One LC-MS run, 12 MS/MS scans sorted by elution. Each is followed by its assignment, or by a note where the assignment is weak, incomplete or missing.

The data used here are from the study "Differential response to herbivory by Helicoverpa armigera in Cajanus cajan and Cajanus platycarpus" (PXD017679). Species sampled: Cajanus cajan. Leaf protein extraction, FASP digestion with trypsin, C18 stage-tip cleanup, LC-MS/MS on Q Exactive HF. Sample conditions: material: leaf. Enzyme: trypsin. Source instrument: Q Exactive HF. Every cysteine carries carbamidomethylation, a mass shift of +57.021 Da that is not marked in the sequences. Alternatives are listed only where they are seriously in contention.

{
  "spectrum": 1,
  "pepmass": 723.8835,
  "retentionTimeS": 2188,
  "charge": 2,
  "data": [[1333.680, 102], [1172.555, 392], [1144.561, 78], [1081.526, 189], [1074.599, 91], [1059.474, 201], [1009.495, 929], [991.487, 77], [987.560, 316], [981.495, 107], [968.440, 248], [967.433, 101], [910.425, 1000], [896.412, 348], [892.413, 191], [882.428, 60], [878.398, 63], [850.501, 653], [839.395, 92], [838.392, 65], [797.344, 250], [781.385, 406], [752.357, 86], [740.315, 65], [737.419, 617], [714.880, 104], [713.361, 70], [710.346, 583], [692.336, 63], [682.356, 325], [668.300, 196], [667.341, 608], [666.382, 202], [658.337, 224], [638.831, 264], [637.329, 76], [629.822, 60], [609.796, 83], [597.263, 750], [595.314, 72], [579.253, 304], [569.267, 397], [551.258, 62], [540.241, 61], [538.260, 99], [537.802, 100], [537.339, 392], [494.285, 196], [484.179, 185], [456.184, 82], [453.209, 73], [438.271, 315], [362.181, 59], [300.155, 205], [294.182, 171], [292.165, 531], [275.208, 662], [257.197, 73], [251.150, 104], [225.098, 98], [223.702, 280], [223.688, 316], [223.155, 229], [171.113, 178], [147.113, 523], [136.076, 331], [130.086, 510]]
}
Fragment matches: y1-NH3 130.086 | immonium Y 136.076 | y1 147.113 | b2 171.113 | HL-CO internal 223.155 | SH internal 225.098 | HL internal 251.150 | y2-H2O 257.197 | y2 275.208 | YK internal 292.165 | AEV internal 300.155 | y3 438.271 | DSHL internal 453.209 | y8²⁺ 494.285 | y4 537.339 | y9²⁺ 537.802 | a6 569.267 | b6-H2O 579.253 | y10²⁺ 595.314 | b6 597.263 | y11-H2O²⁺ 629.822 | y11²⁺ 638.831 | y12-H2O²⁺ 658.337 | y5 666.382 | y12²⁺ 667.341 | a7 682.356 | b7-H2O 692.336 | b7 710.346 | p-H2O²⁺ 714.880 | y6 737.419 | b8 781.385 | y7 850.501 | a9 882.428 | b9-H2O 892.413 | b9 910.425 | a10 981.495 | y8 987.560 | b10-H2O 991.487 | b10 1009.495 | y9 1074.599 | a11 1144.561 | b11 1172.555 | y12 1333.680
Putative peptide: IGSDSHLAEVYKK - confident

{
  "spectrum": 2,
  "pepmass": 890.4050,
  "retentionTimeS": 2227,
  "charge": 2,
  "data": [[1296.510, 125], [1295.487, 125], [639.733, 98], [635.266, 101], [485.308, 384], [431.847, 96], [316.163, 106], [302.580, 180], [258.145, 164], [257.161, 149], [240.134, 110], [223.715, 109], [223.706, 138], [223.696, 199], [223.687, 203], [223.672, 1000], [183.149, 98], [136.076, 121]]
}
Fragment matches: b2-H2O 240.134 | y2-H2O 257.161 | b2 258.145 | y4 485.308 | b5 635.266 | b11-NH3²⁺ 639.733 | b11 1295.487
Putative peptide: KEDFDSCNANNPIQK - tentative

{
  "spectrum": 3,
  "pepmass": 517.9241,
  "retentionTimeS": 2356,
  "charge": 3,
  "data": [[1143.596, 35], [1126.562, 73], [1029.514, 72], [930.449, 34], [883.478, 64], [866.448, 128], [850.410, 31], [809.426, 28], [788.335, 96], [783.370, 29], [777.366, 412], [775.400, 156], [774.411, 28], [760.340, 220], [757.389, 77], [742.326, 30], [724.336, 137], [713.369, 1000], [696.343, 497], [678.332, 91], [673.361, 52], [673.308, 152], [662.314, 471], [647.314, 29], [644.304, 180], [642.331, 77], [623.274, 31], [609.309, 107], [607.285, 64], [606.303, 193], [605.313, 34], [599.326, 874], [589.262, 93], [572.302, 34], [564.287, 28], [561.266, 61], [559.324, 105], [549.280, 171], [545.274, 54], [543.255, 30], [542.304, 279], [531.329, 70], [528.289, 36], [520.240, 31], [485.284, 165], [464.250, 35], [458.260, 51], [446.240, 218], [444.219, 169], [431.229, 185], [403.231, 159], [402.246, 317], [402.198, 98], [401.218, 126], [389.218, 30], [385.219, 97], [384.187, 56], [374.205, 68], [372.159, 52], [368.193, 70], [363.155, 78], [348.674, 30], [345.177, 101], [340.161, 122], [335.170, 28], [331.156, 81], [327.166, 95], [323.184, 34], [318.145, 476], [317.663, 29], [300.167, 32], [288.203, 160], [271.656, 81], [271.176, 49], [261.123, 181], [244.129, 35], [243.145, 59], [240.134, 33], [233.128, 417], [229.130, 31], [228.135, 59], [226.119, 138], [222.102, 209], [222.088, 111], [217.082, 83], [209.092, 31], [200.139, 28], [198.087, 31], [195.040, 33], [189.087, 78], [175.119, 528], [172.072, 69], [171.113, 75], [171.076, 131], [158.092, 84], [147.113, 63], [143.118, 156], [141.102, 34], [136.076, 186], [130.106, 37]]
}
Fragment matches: immonium Y 136.076 | y1-NH3 158.092 | y1 175.119 | a2 189.087 | b2 217.082 | y2-NH3 271.176 | y2 288.203 | PYG internal 318.145 | b3-H2O 327.166 | b3 345.177 | y3-NH3 385.219 | KPY internal 389.218 | y3 402.246 | PYGI internal 431.229 | KPYG internal 446.240 | y4-CH4SO 485.284 | y5-CH4SO 542.304 | PYGIN internal 545.274 | y4 549.280 | y6-CH4SO 599.326 | y5 606.303 | b6-H2O 644.304 | b6 662.314 | y7-CH4SO 713.369 | b7-H2O 757.389 | y7-NH3 760.340 | b7 775.400 | y7 777.366 | y9-CH4SO 883.478 | y9-NH3 930.449 | y11-CH4SO 1143.596
Putative peptide: TDKPYGINGGM[Oxidation]NLR - confident

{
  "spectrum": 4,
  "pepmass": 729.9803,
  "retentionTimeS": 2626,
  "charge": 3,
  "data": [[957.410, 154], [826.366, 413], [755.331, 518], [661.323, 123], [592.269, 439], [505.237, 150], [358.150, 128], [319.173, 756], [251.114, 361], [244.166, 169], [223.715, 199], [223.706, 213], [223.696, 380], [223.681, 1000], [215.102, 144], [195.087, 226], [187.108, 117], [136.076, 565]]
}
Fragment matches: immonium Y 136.076 | a2 187.108 | GH internal 195.087 | b2 215.102 | y3 319.173 | y5 505.237 | y6 592.269 | y7 755.331 | y8 826.366 | y9 957.410
Putative peptide: VDYDAPGHSSTTMAYSADGSR - fairly confident

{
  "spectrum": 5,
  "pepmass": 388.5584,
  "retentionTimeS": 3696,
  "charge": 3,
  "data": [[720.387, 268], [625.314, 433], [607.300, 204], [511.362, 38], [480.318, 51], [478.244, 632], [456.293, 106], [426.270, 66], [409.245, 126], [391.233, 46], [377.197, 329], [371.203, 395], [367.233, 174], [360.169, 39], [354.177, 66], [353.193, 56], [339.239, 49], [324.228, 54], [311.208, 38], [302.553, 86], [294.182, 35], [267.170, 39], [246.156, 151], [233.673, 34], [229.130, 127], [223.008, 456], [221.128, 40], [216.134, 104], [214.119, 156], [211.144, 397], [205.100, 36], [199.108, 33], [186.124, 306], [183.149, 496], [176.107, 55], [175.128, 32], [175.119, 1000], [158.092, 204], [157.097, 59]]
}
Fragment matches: b3²⁺ 157.097 | y1-NH3 158.092 | y1 175.119 | PI-CO internal 183.149 | b2-NH3 199.108 | PI internal 211.144 | b2 216.134 | y2-NH3 229.130 | y2 246.156 | PII internal 324.228 | KPI internal 339.239 | y3-NH3 360.169 | y3 377.197 | b4-NH3 409.245 | b4 426.270 | y4 478.244 | y5-H2O 607.300 | y5 625.314 | y6-H2O 720.387
Putative peptide: SKPIIFTMAR - confident

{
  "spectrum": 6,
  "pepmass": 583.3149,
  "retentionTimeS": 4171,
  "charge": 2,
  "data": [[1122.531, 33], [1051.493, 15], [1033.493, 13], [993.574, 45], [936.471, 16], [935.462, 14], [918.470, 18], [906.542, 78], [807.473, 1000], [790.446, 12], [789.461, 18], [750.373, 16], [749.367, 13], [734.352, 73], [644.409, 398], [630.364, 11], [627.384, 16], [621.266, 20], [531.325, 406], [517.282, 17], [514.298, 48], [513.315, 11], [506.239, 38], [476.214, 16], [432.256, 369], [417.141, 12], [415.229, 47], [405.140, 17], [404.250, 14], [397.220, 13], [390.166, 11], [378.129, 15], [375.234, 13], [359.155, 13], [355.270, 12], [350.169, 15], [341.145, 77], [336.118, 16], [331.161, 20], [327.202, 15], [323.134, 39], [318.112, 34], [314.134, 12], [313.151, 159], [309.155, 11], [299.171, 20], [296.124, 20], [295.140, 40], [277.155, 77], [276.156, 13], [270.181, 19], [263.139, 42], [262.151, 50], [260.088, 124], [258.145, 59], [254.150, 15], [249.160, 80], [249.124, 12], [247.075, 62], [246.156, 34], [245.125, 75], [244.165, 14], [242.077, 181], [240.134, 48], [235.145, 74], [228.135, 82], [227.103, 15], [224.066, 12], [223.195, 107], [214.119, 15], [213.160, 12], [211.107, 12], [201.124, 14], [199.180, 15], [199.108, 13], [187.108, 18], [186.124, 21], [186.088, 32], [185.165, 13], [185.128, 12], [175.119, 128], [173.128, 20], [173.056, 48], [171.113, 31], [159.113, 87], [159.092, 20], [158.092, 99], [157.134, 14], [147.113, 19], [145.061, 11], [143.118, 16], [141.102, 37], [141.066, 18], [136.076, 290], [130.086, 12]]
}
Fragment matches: immonium Y 136.076 | GL-CO internal 143.118 | a2 145.061 | y1-NH3 158.092 | SV-CO internal 159.113 | GL internal 171.113 | b2 173.056 | LS-CO internal 173.128 | y1 175.119 | LV-CO internal 185.165 | SV internal 187.108 | LS internal 201.124 | LV internal 213.160 | VY-CO internal 235.145 | GLS-H2O internal 240.134 | b3-H2O 242.077 | y2-NH3 245.125 | YL-CO internal 249.160 | GLS internal 258.145 | b3 260.088 | y2 262.151 | VY internal 263.139 | LVG internal 270.181 | YL internal 277.155 | a4 331.161 | b4-H2O 341.145 | SVY internal 350.169 | b4 359.155 | y3 375.234 | y4-NH3 415.229 | y4 432.256 | y5-H2O 513.315 | y5-NH3 514.298 | y5 531.325 | y6-NH3 627.384 | y6 644.409 | y7-H2O 789.461 | y7-NH3 790.446 | y7 807.473 | y8 906.542 | y9 993.574
Putative peptide: GDSVYLVGLSR - confident

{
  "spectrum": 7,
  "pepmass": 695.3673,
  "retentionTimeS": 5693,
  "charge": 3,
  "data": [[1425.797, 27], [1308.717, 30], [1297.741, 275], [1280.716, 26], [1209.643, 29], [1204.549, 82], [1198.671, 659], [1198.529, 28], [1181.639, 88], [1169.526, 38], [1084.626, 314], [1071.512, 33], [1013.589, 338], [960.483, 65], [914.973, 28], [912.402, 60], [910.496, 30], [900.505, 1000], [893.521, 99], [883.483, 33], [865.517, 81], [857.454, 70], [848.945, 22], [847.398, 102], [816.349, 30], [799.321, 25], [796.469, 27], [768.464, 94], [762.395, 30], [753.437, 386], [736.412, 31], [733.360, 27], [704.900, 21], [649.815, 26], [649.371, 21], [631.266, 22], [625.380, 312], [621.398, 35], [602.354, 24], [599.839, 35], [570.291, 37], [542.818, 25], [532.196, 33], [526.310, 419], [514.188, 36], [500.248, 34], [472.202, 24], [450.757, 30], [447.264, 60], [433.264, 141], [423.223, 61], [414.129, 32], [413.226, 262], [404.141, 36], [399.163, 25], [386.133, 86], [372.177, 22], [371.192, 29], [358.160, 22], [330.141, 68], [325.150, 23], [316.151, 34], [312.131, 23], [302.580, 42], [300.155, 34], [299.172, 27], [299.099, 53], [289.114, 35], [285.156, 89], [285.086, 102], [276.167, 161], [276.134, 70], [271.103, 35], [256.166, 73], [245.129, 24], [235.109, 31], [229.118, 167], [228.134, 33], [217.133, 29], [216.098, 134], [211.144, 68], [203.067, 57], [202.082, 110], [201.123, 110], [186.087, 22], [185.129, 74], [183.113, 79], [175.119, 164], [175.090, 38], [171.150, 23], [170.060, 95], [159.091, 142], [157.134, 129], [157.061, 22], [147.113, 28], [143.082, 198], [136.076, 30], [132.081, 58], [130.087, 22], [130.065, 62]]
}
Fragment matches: b2 143.082 | AL-CO internal 157.134 | y1 175.119 | AL internal 185.129 | NA internal 186.087 | LD-CO internal 201.123 | SN internal 202.082 | DS internal 203.067 | SQ internal 216.098 | QV internal 228.134 | LD internal 229.118 | b3 256.166 | SNS-H2O internal 271.103 | FQ internal 276.134 | y2 276.167 | VNA internal 285.156 | SNS internal 289.114 | NAI internal 299.172 | ALD internal 300.155 | NSQ-H2O internal 312.131 | LDS internal 316.151 | NSQ internal 330.141 | b4 371.192 | DSNS internal 404.141 | y3 413.226 | y7²⁺ 450.757 | y4 526.310 | y9²⁺ 542.818 | y10²⁺ 599.839 | y5 625.380 | y11²⁺ 649.371 | y6-NH3 736.412 | y6 753.437 | y15-NH3²⁺ 848.945 | y15²⁺ 857.454 | y7-NH3 883.483 | y7 900.505 | y16²⁺ 914.973 | y8 1013.589 | b11 1071.512 | y9 1084.626 | y10-NH3 1181.639 | y10 1198.671 | y11-NH3 1280.716 | y11 1297.741 | y12 1425.797
Putative peptide: AALDSNSQVNAIFQVLHTR - confident

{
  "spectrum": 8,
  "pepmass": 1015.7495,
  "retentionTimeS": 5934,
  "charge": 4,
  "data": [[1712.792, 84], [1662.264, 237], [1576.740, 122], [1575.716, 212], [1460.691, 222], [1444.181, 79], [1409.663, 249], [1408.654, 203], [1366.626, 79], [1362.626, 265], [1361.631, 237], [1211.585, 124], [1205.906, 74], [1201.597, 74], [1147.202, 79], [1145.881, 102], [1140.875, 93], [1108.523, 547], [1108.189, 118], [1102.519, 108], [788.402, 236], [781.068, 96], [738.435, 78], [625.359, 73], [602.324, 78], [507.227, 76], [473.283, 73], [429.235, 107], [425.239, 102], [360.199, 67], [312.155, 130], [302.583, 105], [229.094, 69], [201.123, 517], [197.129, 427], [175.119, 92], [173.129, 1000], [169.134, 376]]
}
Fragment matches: PV-CO internal 169.134 | a2 173.129 | y1 175.119 | PV internal 197.129 | b2 201.123 | DPV internal 312.155 | y3 360.199 | LDPV internal 425.239 | b4 429.235 | y4 473.283 | y5 602.324 | b6 625.359 | b7 738.435 | y6 788.402 | y29³⁺ 1108.189 | y30³⁺ 1145.881 | y10 1201.597 | y11 1361.631 | y11 13C 1362.626 | y24²⁺ 1408.654 | y25²⁺ 1444.181 | y12 1460.691 | y13 1575.716 | y14 1712.792
Putative peptide: SLLDPVLPSNHAGFYHSAILNTHDVCGENLWELANR - fairly confident

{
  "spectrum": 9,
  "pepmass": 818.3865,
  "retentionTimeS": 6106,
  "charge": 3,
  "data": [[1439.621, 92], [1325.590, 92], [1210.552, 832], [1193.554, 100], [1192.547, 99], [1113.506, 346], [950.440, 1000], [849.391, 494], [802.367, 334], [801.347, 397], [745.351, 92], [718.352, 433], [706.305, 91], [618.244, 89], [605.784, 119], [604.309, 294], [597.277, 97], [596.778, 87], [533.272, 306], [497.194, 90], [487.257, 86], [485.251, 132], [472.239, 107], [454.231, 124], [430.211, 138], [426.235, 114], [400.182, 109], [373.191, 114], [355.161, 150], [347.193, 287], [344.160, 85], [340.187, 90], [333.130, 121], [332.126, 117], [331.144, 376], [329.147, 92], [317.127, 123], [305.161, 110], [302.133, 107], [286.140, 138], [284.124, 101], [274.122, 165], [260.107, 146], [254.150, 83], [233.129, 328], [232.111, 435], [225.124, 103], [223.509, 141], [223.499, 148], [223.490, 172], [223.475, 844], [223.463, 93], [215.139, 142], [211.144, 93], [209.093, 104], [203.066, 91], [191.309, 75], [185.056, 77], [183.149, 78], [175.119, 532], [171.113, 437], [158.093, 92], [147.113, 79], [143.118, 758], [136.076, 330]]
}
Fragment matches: immonium Y 136.076 | a2 143.118 | y1 147.113 | b2 171.113 | DS-H2O internal 185.056 | DS internal 203.066 | CV-CO internal 232.111 | CV internal 260.107 | IC internal 274.122 | DSV-H2O internal 284.124 | b3 286.140 | DSV internal 302.133 | MNA internal 317.127 | VND internal 329.147 | CVA internal 331.144 | y3 347.193 | b4-H2O 355.161 | VIC internal 373.191 | AVND internal 400.182 | CVAV internal 430.211 | b5-H2O 454.231 | b5 472.239 | y4 533.272 | y10-H2O²⁺ 596.778 | y10-H2O²⁺ 13C 597.277 | y5 604.309 | y10²⁺ 605.784 | y6 718.352 | b7 745.351 | y7 849.391 | y8 950.440 | y9 1113.506 | y10-H2O 1192.547 | y10-H2O 13C 1193.554 | y10 1210.552 | y11 1325.590 | y12 1439.621
Putative peptide: GIDSVICVAVNDPYTMNAWAEK - confident

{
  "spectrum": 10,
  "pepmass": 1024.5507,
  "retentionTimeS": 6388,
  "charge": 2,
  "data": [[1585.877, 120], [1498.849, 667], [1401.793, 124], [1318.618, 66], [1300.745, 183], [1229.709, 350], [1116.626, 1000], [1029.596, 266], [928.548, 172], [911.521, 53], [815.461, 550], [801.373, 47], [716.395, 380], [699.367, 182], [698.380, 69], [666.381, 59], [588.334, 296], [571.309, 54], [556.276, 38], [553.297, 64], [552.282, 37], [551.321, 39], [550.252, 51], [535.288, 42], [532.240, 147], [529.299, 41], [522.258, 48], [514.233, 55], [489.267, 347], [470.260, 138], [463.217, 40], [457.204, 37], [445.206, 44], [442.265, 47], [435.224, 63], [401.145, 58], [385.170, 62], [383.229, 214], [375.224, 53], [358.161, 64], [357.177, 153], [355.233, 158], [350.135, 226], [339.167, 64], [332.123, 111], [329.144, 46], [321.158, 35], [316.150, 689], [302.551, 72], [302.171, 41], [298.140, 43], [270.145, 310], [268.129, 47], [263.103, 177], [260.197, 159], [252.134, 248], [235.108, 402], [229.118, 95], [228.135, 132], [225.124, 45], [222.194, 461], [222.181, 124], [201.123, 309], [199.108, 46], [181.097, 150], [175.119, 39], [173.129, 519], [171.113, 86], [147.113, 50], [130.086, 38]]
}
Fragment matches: y1-NH3 130.086 | y1 147.113 | PT-CO internal 171.113 | a2 173.129 | PT-H2O internal 181.097 | PT internal 199.108 | b2 201.123 | VQ internal 228.135 | LD internal 229.118 | FS internal 235.108 | PTA-H2O internal 252.134 | y2 260.197 | DF internal 263.103 | PTA internal 270.145 | b3-H2O 298.140 | IST internal 302.171 | b3 316.150 | VND internal 329.144 | DFS-H2O internal 332.123 | DFS internal 350.135 | SPTA internal 357.177 | y3 375.224 | PTAI internal 383.229 | a4 435.224 | TIVQ internal 442.265 | b4-H2O 445.206 | QVND internal 457.204 | b4 463.217 | PTAIS internal 470.260 | y4 489.267 | a5 522.258 | b5-H2O 532.240 | b5 550.252 | y5-NH3 571.309 | y5 588.334 | y6-H2O 698.380 | y6-NH3 699.367 | y6 716.395 | b8-H2O 801.373 | y7 815.461 | y8-NH3 911.521 | y8 928.548 | y9 1029.596 | y10 1116.626 | y11 1229.709 | y12 1300.745 | y13 1401.793 | y14 1498.849 | y15 1585.877
Putative peptide: SLDFSPTAISTIVQVNDLK - confident

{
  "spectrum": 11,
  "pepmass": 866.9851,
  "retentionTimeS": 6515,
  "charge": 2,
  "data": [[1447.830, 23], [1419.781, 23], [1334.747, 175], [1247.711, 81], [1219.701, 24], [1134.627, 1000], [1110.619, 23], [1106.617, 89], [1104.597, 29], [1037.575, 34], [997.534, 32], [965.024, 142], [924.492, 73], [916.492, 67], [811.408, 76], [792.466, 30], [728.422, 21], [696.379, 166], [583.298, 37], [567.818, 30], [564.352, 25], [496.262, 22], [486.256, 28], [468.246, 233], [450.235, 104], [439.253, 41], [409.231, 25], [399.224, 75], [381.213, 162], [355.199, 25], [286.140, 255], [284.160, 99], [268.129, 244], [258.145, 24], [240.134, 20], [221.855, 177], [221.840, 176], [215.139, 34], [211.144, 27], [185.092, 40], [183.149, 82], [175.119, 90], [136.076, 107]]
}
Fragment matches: y1 175.119 | LP-CO internal 183.149 | b2 185.092 | LP internal 211.144 | TL internal 215.139 | a3 258.145 | b3-H2O 268.129 | b3 286.140 | b4-H2O 381.213 | b4 399.224 | y3 409.231 | PIID internal 439.253 | b5-H2O 468.246 | b5 486.256 | y4 496.262 | y10²⁺ 567.818 | y5 583.298 | y6 696.379 | y7 811.408 | y8 924.492 | y10 1134.627 | b12-H2O 1219.701 | y11 1247.711 | y12 1334.747 | y13 1447.830
Putative peptide: [Acetyl]-AATLSLPIIDLSSPHR - confident

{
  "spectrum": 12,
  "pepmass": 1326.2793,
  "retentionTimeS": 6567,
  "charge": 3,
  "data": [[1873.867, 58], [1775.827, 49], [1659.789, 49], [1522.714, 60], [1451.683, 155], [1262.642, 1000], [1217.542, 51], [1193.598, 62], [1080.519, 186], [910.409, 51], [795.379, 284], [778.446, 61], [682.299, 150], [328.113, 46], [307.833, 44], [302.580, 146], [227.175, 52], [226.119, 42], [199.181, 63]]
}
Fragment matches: a2 199.181 | PQ internal 226.119 | b2 227.175 | PDD internal 328.113 | y5 682.299 | y6 795.379 | y7 910.409 | y9 1080.519 | y10 1193.598 | y12 1451.683 | y13 1522.714 | y14 1659.789 | y16 1873.867
Putative peptide: LLTPEGPQEFECPDDVYIVDHAEELGIDLPYSCR - fairly confident